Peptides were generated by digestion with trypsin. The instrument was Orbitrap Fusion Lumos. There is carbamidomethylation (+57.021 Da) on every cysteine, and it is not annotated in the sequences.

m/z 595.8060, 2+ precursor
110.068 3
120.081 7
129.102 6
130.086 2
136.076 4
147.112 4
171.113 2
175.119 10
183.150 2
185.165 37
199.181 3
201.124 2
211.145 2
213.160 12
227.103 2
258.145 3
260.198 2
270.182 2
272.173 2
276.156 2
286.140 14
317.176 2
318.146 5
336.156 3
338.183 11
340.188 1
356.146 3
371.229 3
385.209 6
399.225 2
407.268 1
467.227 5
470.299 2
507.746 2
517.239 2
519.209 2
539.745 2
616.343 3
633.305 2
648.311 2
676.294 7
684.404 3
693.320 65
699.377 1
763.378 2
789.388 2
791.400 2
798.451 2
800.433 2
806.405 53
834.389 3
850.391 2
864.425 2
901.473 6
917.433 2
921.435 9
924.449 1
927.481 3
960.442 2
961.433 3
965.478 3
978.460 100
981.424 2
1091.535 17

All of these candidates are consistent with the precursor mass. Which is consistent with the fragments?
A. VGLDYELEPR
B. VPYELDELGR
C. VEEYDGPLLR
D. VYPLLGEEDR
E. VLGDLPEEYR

Answer: E
Matched fragment ions of the b and y series: 7 for A, 2 for B, 2 for C, 3 for D and 11 for E.

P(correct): 99%
Ion assignments:
136.08 → imm. Y
171.11 → int. LG
175.12 → y1
183.15 → int. LP-CO
185.17 → a2
211.15 → int. LP
213.16 → b2
227.10 → int. PE
270.18 → b3
286.14 → int. LGD
338.18 → y2
340.19 → int. LPE
356.15 → int. PEE
385.21 → b4
399.23 → int. LGDL
467.23 → y3
519.21 → int. PEEY
676.29 → y5-NH3
693.32 → y5
806.41 → y6
921.44 → y7
960.44 → y8-H2O
961.43 → y8-NH3
978.46 → y8
1091.54 → y9